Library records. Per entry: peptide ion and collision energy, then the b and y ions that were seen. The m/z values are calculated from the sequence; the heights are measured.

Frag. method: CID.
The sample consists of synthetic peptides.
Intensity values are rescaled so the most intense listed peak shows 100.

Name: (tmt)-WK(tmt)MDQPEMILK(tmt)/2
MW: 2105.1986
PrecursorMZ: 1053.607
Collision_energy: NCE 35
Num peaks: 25
376.276 13 y1
416.250 2 b1
489.360 14 y2
574.320 2 b5++
602.444 6 y3
687.368 5 b7++
733.484 13 y4
752.888 11 b8++
773.507 10 b2
809.430 11 b9++
845.985 10 y10++
862.527 4 y5
865.972 6 b10++
904.548 6 b3
959.580 27 y6
1019.575 100 b4
1087.638 40 y7
1147.633 22 b5
1202.665 10 y8
1333.706 11 y9
1373.729 12 b7
1504.769 9 b8
1617.853 13 b9
1690.964 6 y10
1730.937 16 b10

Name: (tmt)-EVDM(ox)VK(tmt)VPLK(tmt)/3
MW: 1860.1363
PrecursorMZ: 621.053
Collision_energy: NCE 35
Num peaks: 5
573.308 83 b3
586.413 83 y3
588.839 50 b6++
638.373 67 b7++
644.925 100 y7++

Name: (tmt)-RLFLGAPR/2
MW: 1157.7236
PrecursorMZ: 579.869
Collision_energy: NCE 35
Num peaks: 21
175.119 8 y1
200.619 1 y4++
272.172 18 y2
330.695 2 y6++
343.209 13 y3
380.258 5 b4++
386.271 44 b1
387.237 7 y7++
400.230 15 y4
408.768 6 b5++
444.287 23 b6++
492.813 44 b7++
499.355 9 b2
513.314 20 y5
646.424 9 b3
660.383 21 y6
759.508 17 b4
773.467 100 y7
816.529 13 b5
887.566 49 b6
984.619 32 b7

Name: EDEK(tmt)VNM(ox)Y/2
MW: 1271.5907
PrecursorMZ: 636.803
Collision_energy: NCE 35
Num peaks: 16
182.081 1 y1
245.077 2 b2
329.117 26 y2
374.119 2 b3
415.727 3 b5++
443.159 53 y3
450.247 3 y5++
472.748 3 b6++
514.768 19 y6++
542.228 16 y4
546.266 100 b7++
572.281 5 y7++
731.377 19 b4
830.446 62 b5
899.486 7 y5
944.489 25 b6

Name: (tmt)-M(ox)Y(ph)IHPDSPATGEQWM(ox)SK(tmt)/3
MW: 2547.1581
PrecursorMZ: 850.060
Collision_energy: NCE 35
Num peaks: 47
305.675 2 y3++
376.276 26 y1
377.206 8 b1
398.715 2 y4++
435.693 12 b4++
462.744 4 y5++
463.308 16 y2
484.219 3 b5++
527.265 3 y6++
541.733 32 b6++
555.776 7 y7++
585.249 19 b7++
606.300 7 y8++
610.343 17 y3
620.235 7 b2
633.775 9 b8++
641.819 6 y9++
669.294 24 b9++
690.345 17 y10++
719.817 19 b10++
733.319 35 b3
748.328 12 b11++
791.374 21 y12++
796.422 100 y4
812.849 49 b12++
839.901 33 y13++
870.378 30 b4
876.879 31 b13++
908.430 5 y14++
924.481 8 y5
967.431 6 b5
969.918 10 b14++
1043.436 13 b15++
1053.524 11 y6
1082.458 17 b6
1086.487 8 y16++
1110.545 27 y7
1169.490 8 b7
1211.593 17 y8
1266.543 5 b8
1282.630 5 y9
1337.580 3 b9
1379.683 6 y10
1438.628 1 b10
1466.715 13 y11
1581.742 1 y12
1624.692 2 b12

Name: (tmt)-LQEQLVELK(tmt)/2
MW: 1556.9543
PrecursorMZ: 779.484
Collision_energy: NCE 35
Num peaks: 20
343.254 32 b1
359.239 4 y4++
376.276 99 y1
415.781 9 y5++
471.313 26 b2
489.360 85 y2
544.332 1 y7++
600.355 59 b3
608.361 3 y8++
618.402 71 y3
717.471 59 y4
728.414 65 b4
830.555 43 y5
841.498 63 b5
940.567 72 b6
958.613 44 y6
1069.609 100 b7
1087.656 34 y7
1182.693 44 b8
1215.715 47 y8

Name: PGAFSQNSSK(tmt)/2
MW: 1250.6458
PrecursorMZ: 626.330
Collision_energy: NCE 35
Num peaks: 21
226.119 27 b3
373.187 22 b4
376.276 35 y1
396.724 4 y5++
440.240 5 y6++
460.219 12 b5
463.308 65 y2
513.775 5 y7++
549.293 9 y8++
550.340 91 y3
577.804 6 y9++
588.278 23 b6
664.383 100 y4
702.321 14 b7
789.353 6 b8
792.441 44 y5
876.385 3 b9
879.473 99 y6
1026.542 24 y7
1097.579 7 y8
1154.600 3 y9

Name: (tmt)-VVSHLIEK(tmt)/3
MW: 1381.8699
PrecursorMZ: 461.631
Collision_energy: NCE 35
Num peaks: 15
309.705 2 y3++
326.703 100 b4++
329.239 1 b1
366.247 2 y4++
376.276 21 y1
383.245 93 b5++
428.307 3 b2
439.787 32 b6++
504.308 23 b7++
505.318 85 y2
515.339 13 b3
618.402 89 y3
652.398 41 b4
731.486 14 y4
765.482 4 b5

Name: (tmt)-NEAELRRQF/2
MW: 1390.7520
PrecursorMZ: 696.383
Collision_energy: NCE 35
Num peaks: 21
294.145 2 y2
344.213 13 b1
360.219 4 y5++
424.741 3 y6++
450.246 20 y3
460.259 6 y7++
471.764 12 b6++
473.256 35 b2
524.780 15 y8++
544.293 10 b3
549.815 73 b7++
606.347 13 y4
613.844 86 b8++
673.335 100 b4
719.431 34 y5
786.419 6 b5
848.474 4 y6
919.511 26 y7
942.521 11 b6
1048.553 7 y8
1098.622 5 b7

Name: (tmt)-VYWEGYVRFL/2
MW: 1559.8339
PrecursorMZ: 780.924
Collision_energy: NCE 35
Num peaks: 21
279.170 4 y2
329.239 31 b1
377.716 5 y6++
435.271 4 y3
442.237 4 y7++
492.302 27 b2
534.340 6 y4
535.277 5 y8++
616.809 6 y9++
641.843 100 b8++
678.381 22 b3
697.403 5 y5
715.377 97 b9++
754.425 86 y6
807.424 61 b4
864.445 25 b5
883.467 19 y7
1027.509 25 b6
1069.547 30 y8
1126.577 16 b7
1232.610 68 y9

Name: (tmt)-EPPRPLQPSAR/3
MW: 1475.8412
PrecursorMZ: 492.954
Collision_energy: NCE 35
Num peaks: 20
175.119 7 y1
333.188 2 y3
355.213 46 b4++
359.213 54 b1
384.722 4 y7++
403.740 1 b5++
430.241 24 y4
456.266 12 b2
460.282 5 b6++
462.772 5 y8++
511.299 4 y9++
524.311 30 b7++
553.318 1 b3
558.299 10 y5
559.825 100 y10++
616.353 16 b9++
651.872 23 b10++
671.383 3 y6
709.419 1 b4
768.436 38 y7

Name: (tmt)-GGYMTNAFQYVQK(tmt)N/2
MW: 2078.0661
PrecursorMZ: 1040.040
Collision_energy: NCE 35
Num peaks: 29
344.213 6 b2
490.319 9 y2
507.276 21 b3
613.840 1 y8++
618.377 13 y3
638.317 23 b4
717.446 30 y4
721.385 3 y10++
739.365 16 b5
786.906 2 y11++
853.408 34 b6
868.437 5 y12++
880.509 50 y5
896.948 4 y13++
924.445 42 b7
974.014 100 b13++
1008.568 38 y6
1071.513 20 b8
1155.636 17 y7
1199.572 49 b9
1226.673 12 y8
1340.716 11 y9
1362.635 29 b10
1441.764 13 y10
1461.703 25 b11
1572.804 8 y11
1589.762 13 b12
1735.868 2 y12
1792.889 2 y13

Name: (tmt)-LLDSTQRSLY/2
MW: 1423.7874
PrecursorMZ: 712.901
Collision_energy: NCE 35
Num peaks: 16
295.165 1 y2
343.254 14 b1
456.338 11 b2
522.306 23 b7++
538.298 2 y4
565.822 19 b8++
571.365 97 b3
622.364 38 b9++
658.397 5 b4
666.357 2 y5
759.445 7 b5
767.405 3 y6
854.437 100 y7
887.504 8 b6
969.464 14 y8
1082.548 20 y9

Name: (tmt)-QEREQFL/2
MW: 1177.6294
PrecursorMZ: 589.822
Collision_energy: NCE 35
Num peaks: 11
279.170 18 y2
358.229 25 b1
386.711 45 b4++
450.740 92 b5++
487.271 52 b2
524.275 100 b6++
643.372 10 b3
692.373 40 y5
772.415 12 b4
821.415 22 y6
900.474 12 b5